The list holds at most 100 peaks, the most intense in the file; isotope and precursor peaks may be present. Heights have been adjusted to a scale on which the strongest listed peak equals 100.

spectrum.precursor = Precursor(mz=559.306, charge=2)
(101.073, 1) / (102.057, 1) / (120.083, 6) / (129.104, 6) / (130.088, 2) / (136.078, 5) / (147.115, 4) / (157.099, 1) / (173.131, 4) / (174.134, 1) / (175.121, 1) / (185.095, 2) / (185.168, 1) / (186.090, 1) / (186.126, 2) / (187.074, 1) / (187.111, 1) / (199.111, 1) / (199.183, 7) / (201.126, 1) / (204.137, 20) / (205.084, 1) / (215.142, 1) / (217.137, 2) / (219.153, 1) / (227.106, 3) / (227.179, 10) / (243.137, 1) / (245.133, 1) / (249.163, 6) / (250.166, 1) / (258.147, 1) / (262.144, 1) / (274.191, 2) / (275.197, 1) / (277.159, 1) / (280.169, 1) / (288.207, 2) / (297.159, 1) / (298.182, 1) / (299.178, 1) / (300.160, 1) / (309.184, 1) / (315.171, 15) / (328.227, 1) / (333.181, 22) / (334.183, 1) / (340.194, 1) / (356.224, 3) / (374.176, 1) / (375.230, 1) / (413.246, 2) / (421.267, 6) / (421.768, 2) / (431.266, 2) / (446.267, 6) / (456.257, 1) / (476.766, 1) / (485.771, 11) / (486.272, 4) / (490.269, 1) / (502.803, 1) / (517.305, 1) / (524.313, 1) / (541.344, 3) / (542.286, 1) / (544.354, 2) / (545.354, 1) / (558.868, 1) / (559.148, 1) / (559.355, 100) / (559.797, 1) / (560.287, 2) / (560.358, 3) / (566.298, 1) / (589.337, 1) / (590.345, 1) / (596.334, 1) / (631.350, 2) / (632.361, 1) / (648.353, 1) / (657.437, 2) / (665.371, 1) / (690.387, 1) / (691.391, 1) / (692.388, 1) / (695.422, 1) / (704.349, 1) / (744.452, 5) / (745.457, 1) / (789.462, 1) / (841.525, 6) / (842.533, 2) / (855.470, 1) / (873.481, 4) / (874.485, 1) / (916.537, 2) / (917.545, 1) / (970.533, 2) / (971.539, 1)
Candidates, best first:
#1 FPELNAALDK 99%
PTMs: none
Calculated monoisotopic mass: 1116.5815 Da
Share of listed intensity explained: 18%
Backbone bonds with an ion: 9 of 9
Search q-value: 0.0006
Observed mass: 1116.597 Da
Residues the ladder does not order: none
Peak labels:
mz,ion
485.771,y9^2
120.083,imm F
446.267,y4
129.104,y1-H2O
486.272,y9^2 isotope
147.115,y1
873.481,y8
217.137,a2
970.533,y9
130.088,y1-NH3
631.350,y6
262.144,y2
245.133,b2
874.485,y8 isotope
300.160,internal ALD
374.176,b3
517.305,y5
375.230,y3
971.539,y9 isotope
340.194,internal PEL
102.057,imm E
476.766,y9-H2O^2
299.178,internal LNA
855.470,y8-H2O
Apparently also in the isolation window: LKNPNLGFVTVTDVR/3 at m/z 558.33, with y1 175.121, y2 274.191, y4 490.269, y5 589.337, y6 690.387, y7 789.462

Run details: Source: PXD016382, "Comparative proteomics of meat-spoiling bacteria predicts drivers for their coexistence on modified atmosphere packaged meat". Conditions of this sample: material: bacterial cells; medium: meat simulation medium; time: exponential growth phase. Protease for the digest: trypsin. Setup: Q Exactive HF-X, HCD.